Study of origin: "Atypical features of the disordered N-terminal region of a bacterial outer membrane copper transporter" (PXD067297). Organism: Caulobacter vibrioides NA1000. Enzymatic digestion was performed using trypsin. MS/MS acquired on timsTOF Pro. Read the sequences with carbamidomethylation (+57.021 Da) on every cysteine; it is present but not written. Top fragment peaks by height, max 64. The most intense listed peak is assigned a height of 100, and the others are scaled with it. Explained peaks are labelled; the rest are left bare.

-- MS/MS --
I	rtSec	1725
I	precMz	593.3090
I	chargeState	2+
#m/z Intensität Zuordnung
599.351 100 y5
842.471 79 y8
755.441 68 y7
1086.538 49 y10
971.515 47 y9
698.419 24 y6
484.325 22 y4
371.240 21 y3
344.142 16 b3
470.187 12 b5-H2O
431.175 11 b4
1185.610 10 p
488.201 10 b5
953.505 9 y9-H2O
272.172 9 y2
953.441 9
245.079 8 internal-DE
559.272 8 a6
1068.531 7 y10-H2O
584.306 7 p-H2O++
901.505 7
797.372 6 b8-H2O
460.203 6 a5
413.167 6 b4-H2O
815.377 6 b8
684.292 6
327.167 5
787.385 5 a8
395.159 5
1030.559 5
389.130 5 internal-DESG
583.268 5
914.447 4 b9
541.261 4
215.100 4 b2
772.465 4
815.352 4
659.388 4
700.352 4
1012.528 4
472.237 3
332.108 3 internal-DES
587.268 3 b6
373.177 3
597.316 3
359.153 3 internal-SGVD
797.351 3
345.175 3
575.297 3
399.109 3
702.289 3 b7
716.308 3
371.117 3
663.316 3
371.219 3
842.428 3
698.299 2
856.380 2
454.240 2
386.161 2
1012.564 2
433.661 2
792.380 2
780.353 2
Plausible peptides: {"VDESGVDIVPR": "high"}
Modifications: none; Elemental formula: C50H84N14O19; Calculated monoisotopic mass: 1184.6037 Da; Mass error: -0.2 ppm; Intensity explained: 83%; Cleavages seen: 9 of 10; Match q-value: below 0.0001; From protein: Xaa-pro dipeptidyl-peptidase (CCNA_02237, A0A0H3CBJ5); Measured neutral mass: 1184.603 Da; Residues whose order the peaks leave open: P10-R11